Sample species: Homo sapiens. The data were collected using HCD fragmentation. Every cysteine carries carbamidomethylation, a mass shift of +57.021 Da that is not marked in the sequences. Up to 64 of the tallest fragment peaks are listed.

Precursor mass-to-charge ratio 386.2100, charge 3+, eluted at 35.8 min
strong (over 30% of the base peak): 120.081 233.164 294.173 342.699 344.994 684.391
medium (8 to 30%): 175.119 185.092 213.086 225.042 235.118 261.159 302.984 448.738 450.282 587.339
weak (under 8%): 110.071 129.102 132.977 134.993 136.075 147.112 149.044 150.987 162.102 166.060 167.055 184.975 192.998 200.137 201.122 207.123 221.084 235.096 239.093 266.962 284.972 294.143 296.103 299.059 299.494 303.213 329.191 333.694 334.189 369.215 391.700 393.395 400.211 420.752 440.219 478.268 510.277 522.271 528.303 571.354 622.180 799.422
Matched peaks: y1 175.119, y2 303.213, y3 450.282, y4 587.339, y4^2 294.173, y5 684.391, y5^2 342.699, y6 799.422, y6^2 400.211, y7^2 448.738, y7^3 299.494, y8^2 522.271, b2 261.159, y5-17^2 334.189, y6-17^2 391.700, a2 233.164, int. PD-28 185.092, int. PH-28 207.123, int. PD 213.086, int. PH 235.118, int. PHFK 510.277, immonium H 110.071, immonium F 120.081
Peptide matches:
1. LFPDPHFKR (0.90)
Formula: C56H81N15O12; Theoretical neutral mass: 1155.6189 Da; Explained intensity: 68%; Observed mass: 1155.608 Da; Order not shown by the fragments: none